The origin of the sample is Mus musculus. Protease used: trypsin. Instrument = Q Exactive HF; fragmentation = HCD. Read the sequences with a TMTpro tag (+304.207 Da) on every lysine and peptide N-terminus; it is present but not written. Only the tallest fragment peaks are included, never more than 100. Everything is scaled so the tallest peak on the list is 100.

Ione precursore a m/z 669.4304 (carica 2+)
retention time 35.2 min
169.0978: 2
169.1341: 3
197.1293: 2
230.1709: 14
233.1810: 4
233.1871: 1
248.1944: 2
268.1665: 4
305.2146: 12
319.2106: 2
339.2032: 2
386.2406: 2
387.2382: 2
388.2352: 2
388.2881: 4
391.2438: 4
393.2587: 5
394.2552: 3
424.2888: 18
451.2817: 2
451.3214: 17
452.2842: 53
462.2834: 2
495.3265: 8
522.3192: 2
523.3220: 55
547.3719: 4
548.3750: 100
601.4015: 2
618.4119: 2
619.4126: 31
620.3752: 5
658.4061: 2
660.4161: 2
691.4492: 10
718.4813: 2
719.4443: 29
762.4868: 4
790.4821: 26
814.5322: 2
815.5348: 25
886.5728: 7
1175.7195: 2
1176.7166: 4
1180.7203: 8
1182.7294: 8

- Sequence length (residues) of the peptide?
  It has 7 residues.

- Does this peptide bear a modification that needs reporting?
  The answer is no.

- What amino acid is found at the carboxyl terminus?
  Lysine (K).

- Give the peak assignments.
  * 169.0978 = AP internal
* 169.1341 = PV-CO internal
* 197.1293 = PV internal
* 268.1665 = APV internal
* 305.2146 = whole tag
* 339.2032 = APVA internal
* 424.2888 = a1
* 451.3214 = y1
* 452.2842 = b1
* 495.3265 = a2
* 523.3220 = b2
* 548.3750 = y2
* 601.4015 = y3-H2O
* 619.4126 = y3
* 620.3752 = b3
* 691.4492 = a4
* 718.4813 = y4
* 719.4443 = b4
* 762.4868 = a5
* 790.4821 = b5
* 815.5348 = y5
* 886.5728 = y6

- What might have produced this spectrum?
  FAPVAPK
Conf.: 99%

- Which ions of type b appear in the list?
  b1, b2, b3, b4 and b5.

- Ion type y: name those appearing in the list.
  y1, y2, y3, y4, y5 and y6.